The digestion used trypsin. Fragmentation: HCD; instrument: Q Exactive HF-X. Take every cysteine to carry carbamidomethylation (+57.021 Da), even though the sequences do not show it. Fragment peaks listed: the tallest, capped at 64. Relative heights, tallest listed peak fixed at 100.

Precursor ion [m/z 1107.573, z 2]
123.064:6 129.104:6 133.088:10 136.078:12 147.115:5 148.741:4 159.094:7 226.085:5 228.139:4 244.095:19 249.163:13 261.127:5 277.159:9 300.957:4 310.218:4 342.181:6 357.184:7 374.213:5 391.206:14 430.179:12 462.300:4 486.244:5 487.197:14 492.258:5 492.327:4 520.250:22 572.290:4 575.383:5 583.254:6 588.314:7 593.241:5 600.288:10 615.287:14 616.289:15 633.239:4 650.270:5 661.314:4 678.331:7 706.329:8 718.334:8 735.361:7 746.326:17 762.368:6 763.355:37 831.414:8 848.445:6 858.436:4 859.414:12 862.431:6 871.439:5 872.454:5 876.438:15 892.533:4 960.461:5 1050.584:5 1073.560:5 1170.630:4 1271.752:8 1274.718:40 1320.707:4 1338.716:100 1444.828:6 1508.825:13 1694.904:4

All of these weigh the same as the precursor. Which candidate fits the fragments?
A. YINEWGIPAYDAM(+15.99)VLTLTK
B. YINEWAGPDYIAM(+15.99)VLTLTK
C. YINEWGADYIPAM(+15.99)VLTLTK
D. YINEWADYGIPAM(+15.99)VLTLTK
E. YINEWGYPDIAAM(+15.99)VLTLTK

Answer: A
Matched fragment ions of the b and y series: 13 for A, 9 for B, 10 for C, 9 for D and 10 for E.

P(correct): 0.99
Fragment matches:
129.10 → y1-H2O
136.08 → Imm-Y
147.12 → y1
159.09 → Imm-W
226.09 → internal-NE-H2O
228.14 → internal-IN
244.10 → internal-NE
249.16 → a2
277.16 → b2
357.18 → internal-INE
391.21 → b3
430.18 → internal-NEW
462.30 → y4
486.24 → internal-EWGI
520.25 → b4
575.38 → y5
678.33 → a5
706.33 → b5
735.36 → a6
746.33 → b6-NH3
763.36 → b6
848.45 → a7
858.44 → b7-H2O
859.41 → b7-NH3
876.44 → b7
892.53 → y8
1170.63 → y10
1274.72 → y12-CH4SO
1320.71 → y12-H2O
1338.72 → y12
1444.83 → y14-CH4SO
1508.83 → y14
1694.90 → y15